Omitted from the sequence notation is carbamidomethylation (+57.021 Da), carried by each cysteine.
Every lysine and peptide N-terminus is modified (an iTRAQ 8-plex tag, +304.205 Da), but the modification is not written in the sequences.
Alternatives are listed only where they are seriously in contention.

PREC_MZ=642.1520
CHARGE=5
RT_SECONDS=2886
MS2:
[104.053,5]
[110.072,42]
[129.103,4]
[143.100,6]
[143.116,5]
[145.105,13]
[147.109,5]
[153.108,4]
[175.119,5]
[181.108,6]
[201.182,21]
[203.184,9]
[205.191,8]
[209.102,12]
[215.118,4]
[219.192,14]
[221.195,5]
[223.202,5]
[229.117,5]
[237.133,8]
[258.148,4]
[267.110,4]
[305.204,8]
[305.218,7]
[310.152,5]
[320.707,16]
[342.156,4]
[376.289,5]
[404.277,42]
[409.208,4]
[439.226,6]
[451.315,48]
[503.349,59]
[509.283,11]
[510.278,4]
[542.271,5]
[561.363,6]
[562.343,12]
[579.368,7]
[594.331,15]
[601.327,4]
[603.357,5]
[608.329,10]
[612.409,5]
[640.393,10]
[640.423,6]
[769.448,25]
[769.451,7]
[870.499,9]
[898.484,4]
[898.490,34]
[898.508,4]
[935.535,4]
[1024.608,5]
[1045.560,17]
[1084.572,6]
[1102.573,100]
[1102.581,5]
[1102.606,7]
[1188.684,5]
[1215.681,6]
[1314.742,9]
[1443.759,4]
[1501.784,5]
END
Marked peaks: 503.349 b2; 451.315 y1; 110.072 H immonium; 404.277 b1; 898.490 b5; 1045.560 b6; 320.707 b3^2; 209.102 internal-HA; 562.343 y2-17; 608.329 b8^2; 870.499 a5; 1314.742 b9; 237.133 internal-VH; 579.368 y2; 769.451 b4; 561.363 y2-18; 439.226 internal-TTVH; 1215.681 b8; 181.108 internal-HA-28; 1084.572 b7-18; 376.289 a1; 1024.608 y7; 1102.581 b7; 104.053 M immonium; 310.152 internal-HAT; 229.117 internal-VE; 612.409 a3; 1443.759 b10; 267.110 internal-HE; 935.535 y6-18
Top hit: VVHEEFGIVEGLMTTVHATTATQK
Confidence in the match: 0.99
Modifications: only the fixed ones
Calculated monoisotopic mass: 3205.7267 Da
Mass error: -0.9 ppm
Explained intensity: 54%
Bonds covered: 13 of 23
Neutral mass: 3205.724 Da
Stretches of unproven order: G11-H17, A18-T22

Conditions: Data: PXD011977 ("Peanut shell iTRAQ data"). Source organism: Arachis hypogaea. The sample: run type: fraction series; material: shell; extract: high-pH reversed-phase peptide fraction; itraq channels: mixed treatment conditions. For digestion, trypsin was used. The measurements were made on TripleTOF 5600.